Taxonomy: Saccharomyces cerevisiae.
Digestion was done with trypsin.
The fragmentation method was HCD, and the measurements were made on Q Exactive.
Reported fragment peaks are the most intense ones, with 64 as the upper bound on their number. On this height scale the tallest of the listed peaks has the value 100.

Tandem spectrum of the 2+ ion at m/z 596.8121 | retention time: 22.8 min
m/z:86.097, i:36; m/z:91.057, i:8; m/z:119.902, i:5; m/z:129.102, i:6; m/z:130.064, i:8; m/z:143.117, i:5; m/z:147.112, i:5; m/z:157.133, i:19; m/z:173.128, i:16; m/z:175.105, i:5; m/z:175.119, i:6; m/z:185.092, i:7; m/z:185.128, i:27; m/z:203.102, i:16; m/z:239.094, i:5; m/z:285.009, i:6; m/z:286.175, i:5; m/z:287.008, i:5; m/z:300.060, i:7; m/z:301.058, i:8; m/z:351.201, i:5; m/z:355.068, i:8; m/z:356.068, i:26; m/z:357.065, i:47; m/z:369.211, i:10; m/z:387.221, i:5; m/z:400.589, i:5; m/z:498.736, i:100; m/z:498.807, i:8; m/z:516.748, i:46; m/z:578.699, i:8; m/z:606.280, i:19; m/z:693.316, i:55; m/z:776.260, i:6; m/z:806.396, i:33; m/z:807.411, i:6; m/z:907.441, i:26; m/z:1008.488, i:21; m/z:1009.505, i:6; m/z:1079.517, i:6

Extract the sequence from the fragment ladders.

The precursor at m/z 596.8121 with charge 2+ has a neutral mass of 1191.610 Da.

y-ion series, C-terminus onward, starting at 19.018 (water plus a proton):
y1 175.119: +156.101 = R
y 606.280: +431.161 = a gap, not read here
y 693.316: +87.036 = S
y 806.396: +113.080 = L/I
y 907.441: +101.045 = T
y 1008.488: +101.047 = T
y 1079.517: +71.029 = A
From the last y ion up to MH+: 113.10 = L/I

In the b series, reading runs from the N-terminus and begins at a proton (1.007):
b2 185.128: +184.121 = perhaps A + L/I (order unknown)
b3 286.175: +101.047 = T
b4 387.221: +101.046 = T

What the steps support is LATTLS<gap 431.161>R; they leave the rest open. Mass does not tell L from I, so L stands for either.

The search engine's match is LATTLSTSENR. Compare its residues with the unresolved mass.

TSEN accounts for the 431.161 gap (calc. 431.165).
Total: 1191.610 Da calculated, 1191.610 Da from the precursor.

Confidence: confident, 99%
Assigned peaks: 86.097 Imm-L/I, 157.133 a_2, 175.105 int. TT-CO, 175.119 y_1, 185.092 int. TT-H2O, 185.128 b_2, 203.102 int. TT, 286.175 b_3, 369.211 b_4-H2O, 387.221 b_4, 606.280 y_5, 693.316 y_6, 806.396 y_7, 907.441 y_8, 1008.488 y_9, 1079.517 y_10